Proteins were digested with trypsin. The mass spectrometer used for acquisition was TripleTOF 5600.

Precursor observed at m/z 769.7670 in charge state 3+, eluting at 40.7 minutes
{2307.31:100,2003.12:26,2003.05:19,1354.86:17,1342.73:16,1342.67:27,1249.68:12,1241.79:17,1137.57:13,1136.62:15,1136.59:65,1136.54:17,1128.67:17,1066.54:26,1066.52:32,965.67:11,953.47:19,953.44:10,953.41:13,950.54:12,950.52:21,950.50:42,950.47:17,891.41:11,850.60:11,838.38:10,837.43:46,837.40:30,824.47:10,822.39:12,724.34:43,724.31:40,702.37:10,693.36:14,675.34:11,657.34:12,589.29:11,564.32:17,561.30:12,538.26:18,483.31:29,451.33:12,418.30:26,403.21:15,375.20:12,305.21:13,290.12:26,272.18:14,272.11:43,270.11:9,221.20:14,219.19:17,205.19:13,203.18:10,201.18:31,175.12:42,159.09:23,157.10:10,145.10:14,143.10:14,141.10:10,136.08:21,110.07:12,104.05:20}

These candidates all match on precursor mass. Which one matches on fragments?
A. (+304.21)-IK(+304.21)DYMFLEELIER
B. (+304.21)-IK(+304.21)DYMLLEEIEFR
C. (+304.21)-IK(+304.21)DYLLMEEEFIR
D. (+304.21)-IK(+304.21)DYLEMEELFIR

C, that is, (+304.21)-IK(+304.21)DYLLMEEEFIR.

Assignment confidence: 99%
Annotated peaks: 175.12 [y1], 1066.52 [y8], 483.31 [b3(2+)], 1342.67 [y10], 418.30 [b1], 136.08 [imm. Y], 104.05 [imm. M], 2003.05 [b11-NH3], 1128.67 [b4], 1354.86 [b6], 564.32 [y4], 1241.79 [b5], 693.36 [y5], 822.39 [y6], 675.34 [y5-H2O], 850.60 [b2], 953.44 [y7]